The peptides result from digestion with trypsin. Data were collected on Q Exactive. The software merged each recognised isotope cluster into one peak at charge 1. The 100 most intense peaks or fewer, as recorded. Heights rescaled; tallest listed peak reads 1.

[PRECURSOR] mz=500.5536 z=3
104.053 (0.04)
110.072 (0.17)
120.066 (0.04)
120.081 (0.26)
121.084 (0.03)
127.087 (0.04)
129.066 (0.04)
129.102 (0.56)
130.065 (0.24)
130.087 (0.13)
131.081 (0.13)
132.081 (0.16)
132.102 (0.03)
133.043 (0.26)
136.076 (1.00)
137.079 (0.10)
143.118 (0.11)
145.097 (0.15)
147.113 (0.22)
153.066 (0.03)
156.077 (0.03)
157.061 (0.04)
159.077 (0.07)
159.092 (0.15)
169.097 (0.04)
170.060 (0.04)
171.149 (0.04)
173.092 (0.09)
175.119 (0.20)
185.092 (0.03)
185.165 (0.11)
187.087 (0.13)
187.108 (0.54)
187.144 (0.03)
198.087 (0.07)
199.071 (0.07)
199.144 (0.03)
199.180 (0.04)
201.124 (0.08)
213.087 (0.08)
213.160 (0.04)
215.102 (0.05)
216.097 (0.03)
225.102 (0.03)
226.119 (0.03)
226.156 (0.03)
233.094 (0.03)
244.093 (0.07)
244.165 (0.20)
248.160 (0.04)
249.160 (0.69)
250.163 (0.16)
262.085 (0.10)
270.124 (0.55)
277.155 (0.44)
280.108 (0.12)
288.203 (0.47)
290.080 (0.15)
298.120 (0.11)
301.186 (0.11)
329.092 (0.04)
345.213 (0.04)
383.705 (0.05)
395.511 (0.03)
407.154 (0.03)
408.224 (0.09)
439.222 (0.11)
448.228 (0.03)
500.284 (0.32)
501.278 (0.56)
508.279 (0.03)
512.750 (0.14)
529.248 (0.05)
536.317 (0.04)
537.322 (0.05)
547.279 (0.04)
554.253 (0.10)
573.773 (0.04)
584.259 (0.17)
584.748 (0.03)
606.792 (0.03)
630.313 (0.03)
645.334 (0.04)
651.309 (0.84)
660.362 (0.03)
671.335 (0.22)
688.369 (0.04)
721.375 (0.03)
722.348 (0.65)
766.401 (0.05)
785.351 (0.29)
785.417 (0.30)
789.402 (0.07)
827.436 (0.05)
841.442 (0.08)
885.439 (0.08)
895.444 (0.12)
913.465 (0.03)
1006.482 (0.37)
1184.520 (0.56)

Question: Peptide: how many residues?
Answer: It has 11 residues.

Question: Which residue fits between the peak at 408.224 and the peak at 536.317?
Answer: A gap of 128.093 fits lysine (K), residue mass 128.095.

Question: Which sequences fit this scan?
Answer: EWC(+57.02)EETEKNFK (very high, 99%)

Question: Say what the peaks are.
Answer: 120.081 (immonium F); 121.084 (immonium F M+1); 129.102 (y1-H2O); 130.087 (y1-NH3); 133.043 (immonium C(cam)); 147.113 (y1); 159.092 (immonium W); 277.155 (y2-NH3); 298.120 (b2-H2O); 383.705 (y6^2+); 395.511 (y9^3+); 408.224 (y3); 439.222 (y7-H2O^2+); 448.228 (y7^2+); 512.750 (y8^2+); 536.317 (y4); 584.259 (y9-NH3^2+); 766.401 (y6); 895.444 (y7); 1006.482 (y8-H2O); 1184.520 (y9)